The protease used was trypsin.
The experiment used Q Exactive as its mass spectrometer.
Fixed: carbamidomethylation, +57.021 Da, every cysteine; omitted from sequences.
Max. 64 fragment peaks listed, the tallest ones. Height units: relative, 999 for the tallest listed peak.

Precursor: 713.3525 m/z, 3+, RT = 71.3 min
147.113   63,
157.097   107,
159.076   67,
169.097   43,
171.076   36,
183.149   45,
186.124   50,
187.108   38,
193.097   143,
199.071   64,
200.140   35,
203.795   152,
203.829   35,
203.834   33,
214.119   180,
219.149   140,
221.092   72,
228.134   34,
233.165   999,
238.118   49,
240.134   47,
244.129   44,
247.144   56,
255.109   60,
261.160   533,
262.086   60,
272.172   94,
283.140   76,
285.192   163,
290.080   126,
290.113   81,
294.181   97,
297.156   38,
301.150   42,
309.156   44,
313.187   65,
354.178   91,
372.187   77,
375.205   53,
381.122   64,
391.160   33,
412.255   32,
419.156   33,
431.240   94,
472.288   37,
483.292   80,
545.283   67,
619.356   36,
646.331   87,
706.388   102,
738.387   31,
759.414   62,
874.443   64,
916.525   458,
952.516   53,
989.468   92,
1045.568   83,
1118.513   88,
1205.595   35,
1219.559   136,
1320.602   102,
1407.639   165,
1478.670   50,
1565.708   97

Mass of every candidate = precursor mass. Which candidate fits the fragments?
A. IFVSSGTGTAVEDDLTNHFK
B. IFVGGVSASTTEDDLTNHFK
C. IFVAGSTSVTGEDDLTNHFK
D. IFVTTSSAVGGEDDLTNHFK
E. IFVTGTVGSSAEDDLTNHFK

B, sequence IFVGGVSASTTEDDLTNHFK.

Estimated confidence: almost certain
Labelled peaks: 147.113 y1+ | 157.097 VG internal | 159.076 SA internal | 169.097 VS-H2O internal | 187.108 VS internal | 214.119 VGG internal | 219.149 FV-CO internal | 233.165 a2+ | 244.129 GVS internal | 247.144 FV internal | 261.160 b2+ | 294.181 y2+ | 301.150 GGVS internal | 313.187 VGGV internal | 431.240 y3+ | 545.283 y4+ | 646.331 y5+ | 759.414 y6+ | 874.443 y7+ | 989.468 y8+ | 1118.513 y9+ | 1219.559 y10+ | 1320.602 y11+ | 1407.639 y12+ | 1478.670 y13+ | 1565.708 y14+
Further peaks fit a co-eluting peptide: GYCEPISFTVPR, 2+, precursor 713.35. Ions: 221.092 b2+ | 272.172 y2+ | 381.122 b3+ | 472.288 y4+ | 619.356 y5+ | 706.388 y6+ | 916.525 y8+ | 1045.568 y9+ | 1205.595 y10+